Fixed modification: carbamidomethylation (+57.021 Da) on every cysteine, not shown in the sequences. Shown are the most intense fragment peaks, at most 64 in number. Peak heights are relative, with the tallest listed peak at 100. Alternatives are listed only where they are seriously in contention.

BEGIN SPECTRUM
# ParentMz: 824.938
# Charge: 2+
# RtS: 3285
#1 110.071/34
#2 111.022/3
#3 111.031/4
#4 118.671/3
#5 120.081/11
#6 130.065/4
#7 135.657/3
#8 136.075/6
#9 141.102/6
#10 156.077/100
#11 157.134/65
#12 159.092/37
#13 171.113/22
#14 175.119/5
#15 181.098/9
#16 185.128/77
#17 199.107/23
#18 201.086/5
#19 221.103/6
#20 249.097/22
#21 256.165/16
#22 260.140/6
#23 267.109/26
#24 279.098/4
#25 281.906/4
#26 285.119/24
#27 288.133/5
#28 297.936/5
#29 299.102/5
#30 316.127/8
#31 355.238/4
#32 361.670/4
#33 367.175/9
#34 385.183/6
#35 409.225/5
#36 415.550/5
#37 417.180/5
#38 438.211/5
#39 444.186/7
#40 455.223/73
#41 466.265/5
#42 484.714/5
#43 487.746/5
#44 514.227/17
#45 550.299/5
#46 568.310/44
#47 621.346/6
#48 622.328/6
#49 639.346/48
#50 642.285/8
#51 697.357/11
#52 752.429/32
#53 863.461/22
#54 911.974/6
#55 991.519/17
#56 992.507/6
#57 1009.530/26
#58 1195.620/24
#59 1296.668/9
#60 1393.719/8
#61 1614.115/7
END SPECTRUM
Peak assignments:
* 156.077 = y1 +H
* 285.119 = y2 +E
* 455.223 = y4 +GL
* 568.310 = y5 +L
* 639.346 = y6 +A
* 752.429 = y7 +L
* 1009.530 = y9 +EQ
* 1195.620 = y10 +W
* 1296.668 = y11 +T
* 1393.719 = y12 +P
* 697.357 = y12^2+
* 185.128 = b2 +AL
* 256.165 = b3 +A
* 267.109 = y2-H2O
* 550.299 = y5-H2O
* 863.461 = y8-NH3
* 991.519 = y9-H2O
* 157.134 = a2
* 171.113 = int. LG
* 181.098 = int. PT-H2O
* 199.107 = int. PT
* 260.140 = int. TW-CO
* 288.133 = int. TW
* 316.127 = int. WE
* 444.186 = int. WEQ
* 514.227 = int. PTWE
* 642.285 = int. PTWEQ
* 110.071 = immonium H
* 159.092 = immonium W
Best hit: ALAPTWEQLALGLEH (prob. 99%)
Modifications: none
Molecular formula: C76H117N19O22
Calculated monoisotopic mass: 1647.8621 Da
Source protein: Thioredoxin domain-containing protein 5 (TXNDC5, Q8NBS9)
Position in protein: 222-236
Organism: Homo sapiens
Precursor neutral mass: 1647.861 Da

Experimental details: organism=Homo sapiens. Fragmented using HCD.